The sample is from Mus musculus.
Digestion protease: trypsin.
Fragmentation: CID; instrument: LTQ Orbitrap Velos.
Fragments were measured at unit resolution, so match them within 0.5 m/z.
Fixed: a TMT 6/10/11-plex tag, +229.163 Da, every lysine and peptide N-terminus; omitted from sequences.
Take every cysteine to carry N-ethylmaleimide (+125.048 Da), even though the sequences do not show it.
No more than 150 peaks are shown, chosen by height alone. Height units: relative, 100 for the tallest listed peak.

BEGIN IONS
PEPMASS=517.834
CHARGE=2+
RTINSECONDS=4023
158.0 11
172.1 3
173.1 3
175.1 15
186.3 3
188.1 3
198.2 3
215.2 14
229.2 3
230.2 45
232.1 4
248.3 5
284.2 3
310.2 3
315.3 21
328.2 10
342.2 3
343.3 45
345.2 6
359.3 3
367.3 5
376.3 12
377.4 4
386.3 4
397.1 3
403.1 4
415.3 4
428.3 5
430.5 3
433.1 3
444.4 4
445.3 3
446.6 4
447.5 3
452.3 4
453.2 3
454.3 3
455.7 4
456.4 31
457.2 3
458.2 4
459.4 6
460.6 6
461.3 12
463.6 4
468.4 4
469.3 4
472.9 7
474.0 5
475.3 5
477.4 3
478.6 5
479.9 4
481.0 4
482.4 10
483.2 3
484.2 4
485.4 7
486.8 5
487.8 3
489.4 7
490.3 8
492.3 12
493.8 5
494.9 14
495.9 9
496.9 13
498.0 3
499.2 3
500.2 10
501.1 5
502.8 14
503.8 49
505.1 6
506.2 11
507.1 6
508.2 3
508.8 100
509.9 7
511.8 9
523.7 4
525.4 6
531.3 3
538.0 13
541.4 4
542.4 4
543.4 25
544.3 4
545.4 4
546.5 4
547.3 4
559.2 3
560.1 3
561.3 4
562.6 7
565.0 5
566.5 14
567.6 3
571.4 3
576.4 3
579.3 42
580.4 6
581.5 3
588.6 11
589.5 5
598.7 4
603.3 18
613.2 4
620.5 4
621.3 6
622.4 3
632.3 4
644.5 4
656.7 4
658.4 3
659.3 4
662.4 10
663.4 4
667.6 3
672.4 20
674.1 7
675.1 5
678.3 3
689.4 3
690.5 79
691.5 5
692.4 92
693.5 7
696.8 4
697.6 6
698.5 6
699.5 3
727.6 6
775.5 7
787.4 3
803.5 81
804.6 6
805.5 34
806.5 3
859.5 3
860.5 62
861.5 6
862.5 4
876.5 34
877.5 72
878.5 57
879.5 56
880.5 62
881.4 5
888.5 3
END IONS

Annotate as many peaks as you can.
- y1 +R, 175.1
- y2 +G, 232.1
- y3 +L, 345.2
- y4 +F, 492.3
- y5 +S, 579.3
- y6 +L, 692.4
- b1 +L, 343.3
- b2 +L, 456.4
- b3 +S, 543.4
- b4 +F, 690.5
- b5 +L, 803.5
- b6 +G, 860.5
- y1-NH3, 158.0
- y2-NH3, 215.2
- y3-NH3, 328.2
- y5-H2O, 561.3
- b3-H2O, 525.4
- b4-H2O, 672.4
- a1, 315.3
- a2, 428.3
- p-H2O++, 508.8
- b2 isotope, 457.2
- b3 isotope, 544.3
- y5 isotope, 580.4
- b4 isotope, 691.5
- y6 isotope, 693.5
- b5 isotope, 804.6
- b6 isotope, 861.5

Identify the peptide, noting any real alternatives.
#1 LLSFLGR	99%